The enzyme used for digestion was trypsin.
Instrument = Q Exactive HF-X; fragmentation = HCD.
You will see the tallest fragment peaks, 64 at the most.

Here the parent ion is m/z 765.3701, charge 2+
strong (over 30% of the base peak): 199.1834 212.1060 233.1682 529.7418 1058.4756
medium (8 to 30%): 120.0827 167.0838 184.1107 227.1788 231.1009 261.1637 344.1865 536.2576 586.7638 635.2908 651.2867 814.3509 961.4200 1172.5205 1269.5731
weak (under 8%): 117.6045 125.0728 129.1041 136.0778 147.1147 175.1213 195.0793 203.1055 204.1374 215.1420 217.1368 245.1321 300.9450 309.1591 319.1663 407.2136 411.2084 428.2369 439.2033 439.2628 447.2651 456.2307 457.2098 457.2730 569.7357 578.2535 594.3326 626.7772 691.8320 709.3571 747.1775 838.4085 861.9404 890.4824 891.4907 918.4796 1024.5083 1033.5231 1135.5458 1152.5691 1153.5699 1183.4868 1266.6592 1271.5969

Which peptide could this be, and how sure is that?
1) FLPNPFYDETMR (0.99)

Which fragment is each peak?
175.1213 -> y1, 407.2136 -> y3, 536.2576 -> y4, 651.2867 -> y5, 814.3509 -> y6, 961.4200 -> y7, 1058.4756 -> y8, 529.7418 -> y8^2, 1172.5205 -> y9, 586.7638 -> y9^2, 1269.5731 -> y10, 635.2908 -> y10^2, 691.8320 -> y11^2, 261.1637 -> b2, 578.2535 -> y9-17^2, 626.7772 -> y10-17^2, 233.1682 -> a2, 184.1107 -> PN-28 internal, 203.1055 -> ET-28 internal, 212.1060 -> PN internal, 217.1368 -> PF-28 internal, 231.1009 -> ET internal, 245.1321 -> PF internal, 309.1591 -> PNP internal, 456.2307 -> PNPF internal, 120.0827 -> F immonium, 136.0778 -> Y immonium

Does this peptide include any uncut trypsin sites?
There are none.

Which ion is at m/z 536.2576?
The m/z 536.2576 peak is y4, meaning the last 4 residues (ETMR), charge 1+.

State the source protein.
GTPase possibly involved in regulator sRNA degradation (yvcJ, A0A2X0QHX9, Brochothrix thermosphacta), residues 192 to 203 (shared; other genes: 1).